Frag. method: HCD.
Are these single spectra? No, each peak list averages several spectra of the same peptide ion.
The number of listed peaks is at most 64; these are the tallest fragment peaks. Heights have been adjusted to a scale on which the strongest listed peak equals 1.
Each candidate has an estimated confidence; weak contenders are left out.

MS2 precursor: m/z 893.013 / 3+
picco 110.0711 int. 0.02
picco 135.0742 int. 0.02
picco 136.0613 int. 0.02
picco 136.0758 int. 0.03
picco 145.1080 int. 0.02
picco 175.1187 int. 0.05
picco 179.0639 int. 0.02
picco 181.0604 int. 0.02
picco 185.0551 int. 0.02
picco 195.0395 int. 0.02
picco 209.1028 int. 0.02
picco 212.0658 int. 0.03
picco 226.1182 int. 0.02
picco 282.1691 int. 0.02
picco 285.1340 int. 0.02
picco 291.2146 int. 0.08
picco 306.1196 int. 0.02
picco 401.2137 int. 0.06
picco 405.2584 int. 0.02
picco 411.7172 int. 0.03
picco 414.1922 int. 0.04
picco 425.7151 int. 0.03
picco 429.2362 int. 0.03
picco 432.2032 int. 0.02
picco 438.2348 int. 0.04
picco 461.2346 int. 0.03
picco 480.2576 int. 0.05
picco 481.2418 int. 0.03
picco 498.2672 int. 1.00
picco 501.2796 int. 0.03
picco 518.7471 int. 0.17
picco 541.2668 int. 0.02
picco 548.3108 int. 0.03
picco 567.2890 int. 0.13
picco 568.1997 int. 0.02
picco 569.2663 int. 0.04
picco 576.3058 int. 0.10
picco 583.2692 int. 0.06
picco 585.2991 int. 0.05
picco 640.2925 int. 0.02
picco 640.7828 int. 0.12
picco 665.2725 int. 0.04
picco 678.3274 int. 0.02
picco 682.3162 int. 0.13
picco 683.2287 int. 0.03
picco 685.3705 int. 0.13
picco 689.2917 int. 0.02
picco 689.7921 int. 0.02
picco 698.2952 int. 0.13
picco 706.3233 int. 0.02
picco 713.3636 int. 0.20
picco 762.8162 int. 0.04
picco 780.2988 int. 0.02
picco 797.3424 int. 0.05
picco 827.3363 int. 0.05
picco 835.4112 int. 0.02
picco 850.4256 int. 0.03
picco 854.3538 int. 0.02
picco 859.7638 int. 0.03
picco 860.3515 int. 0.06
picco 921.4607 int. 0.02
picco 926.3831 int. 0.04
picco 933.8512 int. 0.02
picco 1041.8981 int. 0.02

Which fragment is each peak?
175.12 = y1; 401.21 = y3; 498.27 = y4; 780.30 = y6; 282.17 = b1; 429.24 = b2; 576.31 = b3; 713.36 = b4; 850.43 = b5; 425.72 = b5^2; 921.46 = b6; 461.23 = b6^2; 518.75 = b7^2; 583.27 = b8^2; 640.78 = b9^2; 698.30 = b10^2; 762.82 = b11^2; 827.34 = b12^2; 480.26 = y4-H2O; 481.24 = y4-NH3; 567.29 = y5-H3PO4; 682.32 = y6-H3PO4; 797.34 = y7-H3PO4; 926.38 = y8-H3PO4; 568.20 = y9-H2O^2; 933.85 = y16-H3PO4^2; 689.29 = b10-H2O^2; 548.31 = a3; 685.37 = a4; 860.35 = parent-H3PO4^3; 209.10 = int. HA; 285.13 = int. FH; 432.20 = int. FFH; 569.27 = int. FFHH; 110.07 = imm(H); 145.11 = intact tag; 689.79 = b10-H2O^2 iso1

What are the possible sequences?
(itraq4)-HFFHHADEDDEEEDDS(ph)PPER - near certain

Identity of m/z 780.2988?
m/z 780.2988 is y6: the last 6 residues (DSPPER), charge 1+.

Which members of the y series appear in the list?
y1, y3, y4 and y6.

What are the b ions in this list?
b1, b2, b3, b4, b5, b6, b7, b8, b9, b10, b11 and b12.